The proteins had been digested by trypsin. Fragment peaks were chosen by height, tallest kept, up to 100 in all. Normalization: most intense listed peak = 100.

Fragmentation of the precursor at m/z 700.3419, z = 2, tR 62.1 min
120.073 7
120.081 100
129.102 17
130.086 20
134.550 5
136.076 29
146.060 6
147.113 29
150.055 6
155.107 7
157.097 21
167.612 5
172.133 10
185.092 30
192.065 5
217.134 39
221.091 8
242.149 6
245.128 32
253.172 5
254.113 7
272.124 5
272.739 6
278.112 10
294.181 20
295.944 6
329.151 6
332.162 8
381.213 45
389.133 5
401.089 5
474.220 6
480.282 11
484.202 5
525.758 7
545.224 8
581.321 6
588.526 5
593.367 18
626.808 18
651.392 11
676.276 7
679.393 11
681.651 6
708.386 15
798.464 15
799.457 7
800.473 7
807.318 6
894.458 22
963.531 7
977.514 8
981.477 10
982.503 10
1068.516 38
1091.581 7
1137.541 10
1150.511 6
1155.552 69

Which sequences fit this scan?
FPSSSGEDLVSFK (99%)

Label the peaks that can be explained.
120.081 → F immonium
129.102 → y1-18
130.086 → y1-17
147.113 → y1
157.097 → internal PS-28
185.092 → internal PS
217.134 → a2
245.128 → b2
254.113 → internal PSS-18
272.124 → internal PSS
294.181 → y2
332.162 → b3
381.213 → y3
389.133 → internal SGED
480.282 → y4
525.758 → y10-18^2
545.224 → internal PSSSGE
593.367 → y5
626.808 → y12^2
708.386 → y6
807.318 → b8
894.458 → y8
981.477 → y9
1068.516 → y10
1137.541 → y11-18
1155.552 → y11

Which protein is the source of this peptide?
90-kDa heat-shock protein (PTSG_02153, F2U1D0, Salpingoeca rosetta), residues 453 to 465 (shared; other genes: 1).

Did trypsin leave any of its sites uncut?
No site was missed.

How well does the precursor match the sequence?
The computed m/z is 700.3406; the error is therefore +1.8 ppm.